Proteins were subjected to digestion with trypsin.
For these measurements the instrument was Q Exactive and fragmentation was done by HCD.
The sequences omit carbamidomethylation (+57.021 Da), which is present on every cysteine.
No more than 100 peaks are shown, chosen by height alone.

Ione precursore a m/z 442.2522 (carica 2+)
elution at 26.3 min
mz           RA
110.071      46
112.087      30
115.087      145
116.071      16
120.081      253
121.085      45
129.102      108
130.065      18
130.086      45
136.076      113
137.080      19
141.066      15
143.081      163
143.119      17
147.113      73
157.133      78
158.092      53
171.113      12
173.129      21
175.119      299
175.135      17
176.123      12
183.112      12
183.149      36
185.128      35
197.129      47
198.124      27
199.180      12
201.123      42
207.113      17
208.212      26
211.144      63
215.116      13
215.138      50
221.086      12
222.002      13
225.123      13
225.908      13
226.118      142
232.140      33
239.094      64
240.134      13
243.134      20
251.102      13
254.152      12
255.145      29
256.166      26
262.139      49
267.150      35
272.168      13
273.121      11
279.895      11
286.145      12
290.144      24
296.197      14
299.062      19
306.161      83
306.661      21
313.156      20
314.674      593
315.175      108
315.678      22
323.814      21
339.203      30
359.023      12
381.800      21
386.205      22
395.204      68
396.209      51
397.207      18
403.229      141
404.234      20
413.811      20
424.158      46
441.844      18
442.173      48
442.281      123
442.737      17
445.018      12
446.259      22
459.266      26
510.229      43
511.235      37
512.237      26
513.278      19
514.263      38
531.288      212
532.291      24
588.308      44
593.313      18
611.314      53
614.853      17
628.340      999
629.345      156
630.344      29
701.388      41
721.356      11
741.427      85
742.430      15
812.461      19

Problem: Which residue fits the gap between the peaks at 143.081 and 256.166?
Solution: Subtraction gives 113.085, which matches the residue mass of leucine or isoleucine (L/I) (113.084).

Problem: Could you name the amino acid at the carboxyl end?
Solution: Arginine (R).

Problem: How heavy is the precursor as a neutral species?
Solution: A neutral mass of 882.490 Da follows from (m/z − 1.00728) × 2.

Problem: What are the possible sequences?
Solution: AALPQLDR
Probability correct: 99%

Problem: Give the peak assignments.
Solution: 175.119 is y1; 290.144 is y2; 403.229 is y3; 531.288 is y4; 628.340 is y5; 314.674 is y5(2+); 741.427 is y6; 812.461 is y7; 143.081 is b2; 256.166 is b3; 158.092 is y1-17; 273.121 is y2-17; 386.205 is y3-17; 513.278 is y4-18; 514.263 is y4-17; 611.314 is y5-17; 306.161 is y5-17(2+); 115.087 is a2; 157.133 is internal AL-28; 183.149 is internal LP-28; 185.128 is internal AL; 198.124 is internal PQ-28; 211.144 is internal LP; 226.118 is internal PQ; 339.203 is internal LPQ; 112.087 is Imm-R-17; 176.123 is y1 13C; 306.661 is y5-17(2+) 13C; 315.175 is y5(2+) 13C; 315.678 is y5(2+) 13C2; 404.234 is y3 13C; 532.291 is y4 13C; 629.345 is y5 13C; 630.344 is y5 13C2; 742.430 is y6 13C

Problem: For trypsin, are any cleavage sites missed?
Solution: No, none.

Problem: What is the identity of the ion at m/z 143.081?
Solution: m/z 143.081 is due to b2, that is, the first 2 residues (AA), charge 1+.

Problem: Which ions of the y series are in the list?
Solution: y1, y2, y3, y4, y5, y6 and y7.

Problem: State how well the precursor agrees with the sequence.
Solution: The mass error is -2.8 ppm, as the calculated m/z is 442.2534.